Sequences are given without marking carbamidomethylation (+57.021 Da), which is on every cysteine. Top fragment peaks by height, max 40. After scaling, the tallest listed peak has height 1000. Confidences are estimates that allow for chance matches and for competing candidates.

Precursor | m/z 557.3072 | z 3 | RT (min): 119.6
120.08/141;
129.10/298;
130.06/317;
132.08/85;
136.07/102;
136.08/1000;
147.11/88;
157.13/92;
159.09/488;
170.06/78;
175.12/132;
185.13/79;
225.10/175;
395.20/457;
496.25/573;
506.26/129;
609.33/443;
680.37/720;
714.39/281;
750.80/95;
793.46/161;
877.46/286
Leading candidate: LKGNLGMYLALTGYR
Confidence: near certain, 99%
Modifications: none; Protein: 3-hydroxyisobutyryl-CoA hydrolase, mitochondrial (hach-1, Q19278); Organism: Caenorhabditis elegans; Observed mass: 1668.900 Da; Residues whose order the peaks leave open: L1-M7, G13-Y14
Fragment matches:
120.08/141 [unassigned];
129.10/298 [unassigned];
130.06/317 [unassigned];
132.08/85 [unassigned];
136.07/102 [unassigned];
136.08/1000 [imm. Y];
147.11/88 [unassigned];
157.13/92 [internal LA-28];
159.09/488 [unassigned];
170.06/78 [unassigned];
175.12/132 [y1];
185.13/79 [internal LA];
225.10/175 [unassigned];
395.20/457 [y3];
496.25/573 [y4];
506.26/129 [unassigned];
609.33/443 [y5];
680.37/720 [y6];
714.39/281 [b7];
750.80/95 [unassigned];
793.46/161 [y7];
877.46/286 [b8]

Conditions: The sample was taken from Caenorhabditis elegans. Conditions of this sample: material: whole animals, neuronal proteins labelled by TurboID; genotype: pan-neuronal pkc-1(A160E) gain of function; pan-neuronal TurboID; time: young adult; extract: streptavidin-enriched proteins, total peptides. The peptides come from proteins digested with trypsin. Recorded with HCD fragmentation (instrument: Q Exactive HF).